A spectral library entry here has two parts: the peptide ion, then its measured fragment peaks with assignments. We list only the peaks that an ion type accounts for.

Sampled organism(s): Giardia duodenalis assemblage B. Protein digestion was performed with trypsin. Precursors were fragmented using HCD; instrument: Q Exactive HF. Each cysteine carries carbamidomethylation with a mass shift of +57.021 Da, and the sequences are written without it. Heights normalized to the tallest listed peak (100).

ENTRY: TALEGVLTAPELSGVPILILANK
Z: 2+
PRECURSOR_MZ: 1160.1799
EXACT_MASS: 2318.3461
Ion m/z | Relative | annotation
169.097 | 5 | int AP
173.092 | 7 | b2
197.128 | 8 | int VP
201.125 | 5 | int LS
211.145 | 6 | int PI
215.139 | 9 | int LT
243.134 | 9 | int LE
244.130 | 6 | y2-17
261.156 | 8 | y2
286.176 | 7 | b3
300.155 | 8 | int LEG
332.192 | 6 | y3
371.230 | 6 | int GVLT
399.225 | 5 | int LEGV
445.276 | 18 | y4
454.230 | 8 | b5-18
472.242 | 6 | b5
543.311 | 10 | a6
553.297 | 19 | b6-18
558.361 | 9 | y5
571.309 | 25 | b6
666.379 | 10 | b7-18
671.446 | 6 | y6
684.395 | 8 | b7
767.422 | 13 | b8-18
785.441 | 6 | b8
838.463 | 13 | b9-18
856.470 | 7 | b9
881.585 | 48 | y8
1124.696 | 10 | y11
1463.885 | 100 | y14
1534.919 | 21 | y15
1635.965 | 22 | y16
ID confidence: 0.99

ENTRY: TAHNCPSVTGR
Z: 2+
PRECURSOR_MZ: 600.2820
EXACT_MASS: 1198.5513
Ion m/z | Relative | annotation
87.056 | 9 | Imm-N
110.072 | 73 | Imm-H
145.097 | 8 | a2
173.091 | 3 | b2
175.120 | 8 | y1
201.122 | 4 | int VT
209.103 | 6 | int AH
215.112 | 4 | y2-17
232.140 | 8 | y2
252.109 | 25 | int HN
275.079 | 4 | int NC
292.140 | 9 | b3-18
310.151 | 35 | b3
333.188 | 8 | y3
412.137 | 5 | int HNC
424.193 | 13 | b4
505.233 | 3 | y9-18^2
505.728 | 12 | y9-17^2
514.241 | 100 | y9^2
519.286 | 3 | y5
549.760 | 10 | y10^2
584.226 | 8 | b5
591.281 | 8 | parent-18^2
591.770 | 11 | parent-17^2
616.341 | 50 | y6
776.371 | 39 | y7
890.415 | 61 | y8
ID confidence: 0.99

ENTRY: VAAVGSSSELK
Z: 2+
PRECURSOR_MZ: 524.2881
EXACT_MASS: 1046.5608
Ion m/z | Relative | annotation
84.045 | 10 | Imm-E-18
84.081 | 18 | Imm-K-17
86.097 | 46 | Imm-L/I
102.055 | 20 | Imm-E
115.086 | 8 | int AA-28
129.102 | 36 | y1-18
130.086 | 17 | y1-17
143.081 | 8 | int AA
143.118 | 96 | a2
147.113 | 37 | y1
171.113 | 100 | b2
217.081 | 6 | int SE
242.150 | 63 | b3
260.196 | 23 | y2
650.331 | 12 | y6
707.355 | 79 | y7
806.425 | 27 | y8
860.427 | 16 | y9-17
877.459 | 45 | y9
948.493 | 17 | y10
ID confidence: 0.99

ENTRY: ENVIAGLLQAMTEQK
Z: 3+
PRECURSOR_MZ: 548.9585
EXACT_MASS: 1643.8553
Ion m/z | Relative | annotation
129.102 | 41 | y1-18
147.113 | 26 | y1
226.083 | 26 | b2-18
242.151 | 62 | int LQ
244.093 | 33 | b2
257.160 | 14 | y2-18
258.144 | 26 | y2-17
275.173 | 30 | y2
325.149 | 38 | b3-18
386.205 | 16 | y3-18
409.199 | 14 | y7-18^2
438.232 | 21 | b4-18
505.264 | 53 | y4
566.297 | 35 | b6-18
584.303 | 32 | b6
636.306 | 58 | y5
680.359 | 16 | b7-17
697.387 | 39 | b7
707.339 | 100 | y6
818.374 | 32 | y7-17
835.402 | 44 | y7
ID confidence: 0.99

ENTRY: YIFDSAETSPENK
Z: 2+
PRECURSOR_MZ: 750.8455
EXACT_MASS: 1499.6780
Ion m/z | Relative | annotation
120.081 | 21 | Imm-F
129.102 | 75 | y1-18
130.087 | 12 | y1-17
136.076 | 64 | Imm-Y
147.113 | 17 | y1
173.092 | 6 | int AE-28
201.087 | 4 | int AE
244.130 | 5 | y2-17
249.160 | 100 | a2
261.156 | 15 | y2
263.102 | 4 | int FD
277.154 | 35 | b2
286.138 | 4 | int TSP
470.227 | 6 | y4-17
487.251 | 31 | y4
574.287 | 10 | y5
675.334 | 11 | y6
742.340 | 4 | parent-17^2
804.369 | 7 | y7
875.408 | 9 | y8
962.444 | 16 | y9
1077.470 | 14 | y10
1224.536 | 37 | y11
ID confidence: 0.99

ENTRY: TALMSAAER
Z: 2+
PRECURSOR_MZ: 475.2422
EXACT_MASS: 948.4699
Ion m/z | Relative | annotation
74.061 | 21 | a1
84.045 | 21 | Imm-E-18
86.097 | 100 | Imm-L/I
102.055 | 10 | Imm-E
104.053 | 16 | Imm-M
112.087 | 7 | Imm-R-17
145.097 | 50 | a2
158.092 | 5 | y1-17
173.092 | 54 | b2
175.119 | 51 | y1
286.177 | 19 | b3
446.233 | 6 | y4
533.267 | 55 | y5
664.305 | 41 | y6
777.391 | 32 | y7
ID confidence: 0.99